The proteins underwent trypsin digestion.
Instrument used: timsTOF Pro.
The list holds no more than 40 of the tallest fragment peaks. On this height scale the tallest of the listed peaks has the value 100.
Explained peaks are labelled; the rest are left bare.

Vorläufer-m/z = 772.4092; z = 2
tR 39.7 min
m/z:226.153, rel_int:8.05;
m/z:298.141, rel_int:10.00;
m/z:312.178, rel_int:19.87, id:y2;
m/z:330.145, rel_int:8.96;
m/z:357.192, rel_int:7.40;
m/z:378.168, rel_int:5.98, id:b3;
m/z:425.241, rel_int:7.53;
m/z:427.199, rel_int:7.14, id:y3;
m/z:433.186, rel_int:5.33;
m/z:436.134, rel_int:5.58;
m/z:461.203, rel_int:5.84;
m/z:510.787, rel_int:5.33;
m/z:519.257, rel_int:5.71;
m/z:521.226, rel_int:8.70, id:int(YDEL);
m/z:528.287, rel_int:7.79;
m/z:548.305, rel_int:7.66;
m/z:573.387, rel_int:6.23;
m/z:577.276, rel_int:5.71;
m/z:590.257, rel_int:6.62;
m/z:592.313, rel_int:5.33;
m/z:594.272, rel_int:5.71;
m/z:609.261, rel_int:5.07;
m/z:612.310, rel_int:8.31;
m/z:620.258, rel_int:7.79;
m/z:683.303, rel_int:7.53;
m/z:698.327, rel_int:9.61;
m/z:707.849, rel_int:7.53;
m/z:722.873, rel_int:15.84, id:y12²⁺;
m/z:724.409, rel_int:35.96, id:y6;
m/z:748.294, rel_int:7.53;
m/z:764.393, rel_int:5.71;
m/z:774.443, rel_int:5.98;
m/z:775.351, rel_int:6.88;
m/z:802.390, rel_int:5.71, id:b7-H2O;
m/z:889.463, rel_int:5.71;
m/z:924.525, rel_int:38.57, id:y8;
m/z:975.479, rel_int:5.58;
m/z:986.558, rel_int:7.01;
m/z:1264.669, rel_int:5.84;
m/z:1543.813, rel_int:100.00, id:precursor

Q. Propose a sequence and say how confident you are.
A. VYDELTVLAIDHR
Assignment confidence: near certain

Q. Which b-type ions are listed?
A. b3.

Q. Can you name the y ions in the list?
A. y2, y3, y6, y8 and y12.

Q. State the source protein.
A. 5-dehydro-2-deoxygluconokinase IolC (iolC, A0A0H3C6B4), residues 359 to 371.